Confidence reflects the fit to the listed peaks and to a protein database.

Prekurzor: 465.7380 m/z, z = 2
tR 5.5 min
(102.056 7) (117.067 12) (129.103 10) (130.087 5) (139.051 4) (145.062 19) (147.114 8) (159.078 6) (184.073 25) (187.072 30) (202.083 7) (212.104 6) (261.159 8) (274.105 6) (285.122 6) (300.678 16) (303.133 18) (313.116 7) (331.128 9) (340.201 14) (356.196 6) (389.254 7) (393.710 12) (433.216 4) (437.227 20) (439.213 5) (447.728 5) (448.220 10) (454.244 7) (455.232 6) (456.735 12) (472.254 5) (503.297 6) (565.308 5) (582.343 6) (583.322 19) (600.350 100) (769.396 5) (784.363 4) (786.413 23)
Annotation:
102.056 Imm-E
117.067 a2
129.103 y1-H2O
130.087 y1-NH3
145.062 b2
147.114 y1
159.078 internal GE-CO
184.073 b3-H2O
187.072 internal GE
202.083 b3
212.104 internal PN
261.159 y2
274.105 internal SGE
300.678 y5(2+)
303.133 a4
313.116 b4-H2O
331.128 b4
340.201 internal PNK
356.196 y6-H2O(2+)
389.254 y3
393.710 y7(2+)
437.227 y8(2+)
454.244 internal PNKN
456.735 precursor-H2O(2+)
503.297 y4
583.322 y5-NH3
600.350 y5
769.396 y7-NH3
784.363 b8
786.413 y7
Peptide: GSGEPNKNK, probability 0.99
Elemental formula: C37H63N13O15
Theoretical neutral mass: 929.4567 Da
Error: +5.1 ppm
Measured neutral mass: 929.461 Da
Order not shown by the fragments: none

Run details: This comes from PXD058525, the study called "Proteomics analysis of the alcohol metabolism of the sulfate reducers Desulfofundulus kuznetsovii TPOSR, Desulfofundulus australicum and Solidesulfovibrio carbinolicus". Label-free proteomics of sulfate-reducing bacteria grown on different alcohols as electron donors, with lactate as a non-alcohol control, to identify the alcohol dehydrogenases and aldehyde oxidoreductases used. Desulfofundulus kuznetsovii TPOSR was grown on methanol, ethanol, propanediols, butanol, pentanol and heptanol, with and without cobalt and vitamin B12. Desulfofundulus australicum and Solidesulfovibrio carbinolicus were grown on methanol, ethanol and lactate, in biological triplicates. Peptides were generated by digestion with trypsin. Instrument and fragmentation method: Orbitrap Exploris 480, HCD.